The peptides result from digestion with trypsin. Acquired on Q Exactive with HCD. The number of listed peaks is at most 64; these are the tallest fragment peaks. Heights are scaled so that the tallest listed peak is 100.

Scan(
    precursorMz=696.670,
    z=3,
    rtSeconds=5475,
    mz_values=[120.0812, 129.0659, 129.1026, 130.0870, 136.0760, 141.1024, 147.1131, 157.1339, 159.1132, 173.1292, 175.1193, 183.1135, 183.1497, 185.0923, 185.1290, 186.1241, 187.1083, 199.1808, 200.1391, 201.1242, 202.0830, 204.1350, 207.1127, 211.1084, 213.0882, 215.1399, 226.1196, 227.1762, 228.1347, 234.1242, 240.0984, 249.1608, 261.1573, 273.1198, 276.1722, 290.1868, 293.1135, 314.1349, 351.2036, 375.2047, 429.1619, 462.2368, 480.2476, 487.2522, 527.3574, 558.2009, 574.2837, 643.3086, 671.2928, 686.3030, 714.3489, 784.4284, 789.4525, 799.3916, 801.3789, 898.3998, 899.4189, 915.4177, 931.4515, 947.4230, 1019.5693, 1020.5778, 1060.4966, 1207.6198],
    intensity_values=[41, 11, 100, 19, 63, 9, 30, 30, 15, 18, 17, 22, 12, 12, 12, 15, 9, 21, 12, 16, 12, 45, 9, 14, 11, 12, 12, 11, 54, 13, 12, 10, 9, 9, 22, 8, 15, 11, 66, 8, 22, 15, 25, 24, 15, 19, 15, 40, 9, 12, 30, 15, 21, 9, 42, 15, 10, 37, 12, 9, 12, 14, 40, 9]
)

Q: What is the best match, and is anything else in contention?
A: INFKPSEDELNSAYEFGK
How sure: firm
Also possible: none

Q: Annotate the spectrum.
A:
- y1, 147.1131
- y2, 204.1350
- y3, 351.2036
- y4, 480.2476
- y5, 643.3086
- y6, 714.3489
- y7, 801.3789
- y8, 915.4177
- b2, 228.1347
- b3, 375.2047
- b8, 931.4515
- b9, 1060.4966
- y1-H2O, 129.1026
- y1-NH3, 130.0870
- y2-H2O, 186.1241
- y2-NH3, 187.1083
- y4-H2O, 462.2368
- y8-NH3, 898.3998
- b2-NH3, 211.1084
- b7-NH3, 799.3916
- a2, 200.1391
- internal PS, 185.0923
- internal NS, 202.0830
- internal NSA, 273.1198
- internal FK, 276.1722
- internal YE, 293.1135
- internal PSE, 314.1349
- internal PSED, 429.1619
- internal PSEDEL, 671.2928
- Imm-F, 120.0812
- Imm-Y, 136.0760

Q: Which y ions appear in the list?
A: y1, y2, y3, y4, y5, y6, y7 and y8.

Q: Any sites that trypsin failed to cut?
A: Missed cleavages: none.

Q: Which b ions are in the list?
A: b2, b3, b8 and b9.

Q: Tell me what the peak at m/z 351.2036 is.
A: Peak m/z 351.2036 -> y3: the last 3 residues (FGK), charge 1+.